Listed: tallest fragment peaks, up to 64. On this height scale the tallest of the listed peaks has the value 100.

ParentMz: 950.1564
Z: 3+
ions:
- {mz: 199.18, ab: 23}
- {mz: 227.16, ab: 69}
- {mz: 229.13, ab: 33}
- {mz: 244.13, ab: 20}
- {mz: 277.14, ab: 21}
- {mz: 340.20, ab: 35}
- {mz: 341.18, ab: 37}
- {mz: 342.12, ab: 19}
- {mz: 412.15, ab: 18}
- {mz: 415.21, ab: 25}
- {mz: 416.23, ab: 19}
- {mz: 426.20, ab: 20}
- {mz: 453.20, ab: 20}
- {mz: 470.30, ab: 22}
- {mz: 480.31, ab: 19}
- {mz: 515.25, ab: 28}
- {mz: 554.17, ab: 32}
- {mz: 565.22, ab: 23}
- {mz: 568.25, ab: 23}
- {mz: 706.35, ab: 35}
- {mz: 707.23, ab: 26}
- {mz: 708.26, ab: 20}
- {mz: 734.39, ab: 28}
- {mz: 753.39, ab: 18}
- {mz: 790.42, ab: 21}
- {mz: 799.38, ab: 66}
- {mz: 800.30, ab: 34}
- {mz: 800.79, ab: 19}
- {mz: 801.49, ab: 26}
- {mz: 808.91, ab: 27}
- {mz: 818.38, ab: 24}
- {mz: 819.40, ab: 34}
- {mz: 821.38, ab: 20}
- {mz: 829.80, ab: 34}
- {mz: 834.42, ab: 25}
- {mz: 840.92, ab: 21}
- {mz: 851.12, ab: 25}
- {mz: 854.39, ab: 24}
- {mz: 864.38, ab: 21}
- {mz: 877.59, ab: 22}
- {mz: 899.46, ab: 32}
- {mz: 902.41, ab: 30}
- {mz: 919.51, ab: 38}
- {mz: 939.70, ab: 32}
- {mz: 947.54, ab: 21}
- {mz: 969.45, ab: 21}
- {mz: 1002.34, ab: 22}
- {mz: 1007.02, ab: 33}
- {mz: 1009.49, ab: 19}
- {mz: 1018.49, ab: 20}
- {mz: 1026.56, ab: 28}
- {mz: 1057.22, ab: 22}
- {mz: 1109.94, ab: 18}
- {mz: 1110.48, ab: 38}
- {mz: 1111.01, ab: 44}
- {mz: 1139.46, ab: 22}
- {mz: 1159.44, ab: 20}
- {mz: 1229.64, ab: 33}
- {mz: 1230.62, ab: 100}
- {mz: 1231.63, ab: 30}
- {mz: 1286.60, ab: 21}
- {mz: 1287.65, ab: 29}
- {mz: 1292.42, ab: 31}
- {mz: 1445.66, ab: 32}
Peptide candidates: {"IFM(+15.99)SNDITQSLVNETIQVPIRDGNK": 0.60}
Precursor neutral mass: 2847.447 Da
Ions assigned:
  244.13 y2-NH3 or b2-NH3
  415.21 y4-H2O
  706.35 b6-H2O
  799.38 y7
  800.30 y7 iso1
  819.40 b7-H2O
  1007.02 y18(2+)
  1009.49 y9-NH3
  1026.56 y9
  1139.46 y10

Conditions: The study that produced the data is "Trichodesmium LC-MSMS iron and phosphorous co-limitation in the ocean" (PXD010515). The origin of the sample is Trichodesmium erythraeum IMS101. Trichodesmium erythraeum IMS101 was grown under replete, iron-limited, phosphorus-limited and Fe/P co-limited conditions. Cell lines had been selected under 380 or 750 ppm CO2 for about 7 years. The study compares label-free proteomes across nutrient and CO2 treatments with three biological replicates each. Enzymatic digestion was performed using trypsin. Measured on Orbitrap Fusion. Fragment tolerance: 0.5 m/z.